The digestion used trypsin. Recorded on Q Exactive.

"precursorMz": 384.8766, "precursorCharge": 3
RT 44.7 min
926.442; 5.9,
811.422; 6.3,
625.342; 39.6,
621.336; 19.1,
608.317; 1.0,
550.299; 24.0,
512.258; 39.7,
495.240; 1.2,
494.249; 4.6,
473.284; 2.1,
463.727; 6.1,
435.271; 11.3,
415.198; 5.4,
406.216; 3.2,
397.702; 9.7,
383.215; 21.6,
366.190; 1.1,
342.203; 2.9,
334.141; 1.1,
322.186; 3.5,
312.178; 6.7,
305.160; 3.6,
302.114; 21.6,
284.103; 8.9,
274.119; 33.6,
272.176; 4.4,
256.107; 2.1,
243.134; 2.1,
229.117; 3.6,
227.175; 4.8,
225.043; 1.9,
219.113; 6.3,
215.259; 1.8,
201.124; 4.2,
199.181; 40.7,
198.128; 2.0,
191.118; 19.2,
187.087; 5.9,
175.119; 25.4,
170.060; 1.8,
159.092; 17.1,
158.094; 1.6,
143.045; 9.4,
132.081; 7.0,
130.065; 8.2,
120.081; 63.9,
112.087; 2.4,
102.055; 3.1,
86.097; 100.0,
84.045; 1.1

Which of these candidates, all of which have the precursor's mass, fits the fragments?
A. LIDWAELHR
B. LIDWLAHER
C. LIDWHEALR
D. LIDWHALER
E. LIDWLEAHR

Option E. In terms of matched b and y ions, the counts are 9 for A, 9 for B, 9 for C, 8 for D and 11 for E.

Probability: 99%
Peak assignments:
ion	m/z
immonium E-H2O	84.045
immonium L/I	86.097
immonium E	102.055
immonium R-NH3	112.087
y1-NH3	158.094
immonium W	159.092
y1	175.119
a2	199.181
internal-ID-CO	201.124
b2	227.175
internal-ID	229.117
internal-LE	243.134
internal-DW-CO	274.119
internal-DW	302.114
y2	312.178
b3	342.203
y3-NH3	366.190
y3	383.215
y6-NH3++	397.702
y6++	406.216
internal-IDW	415.198
y7++	463.727
y4-H2O	494.249
y4	512.258
y5-NH3	608.317
y5	625.342
y6	811.422
y7	926.442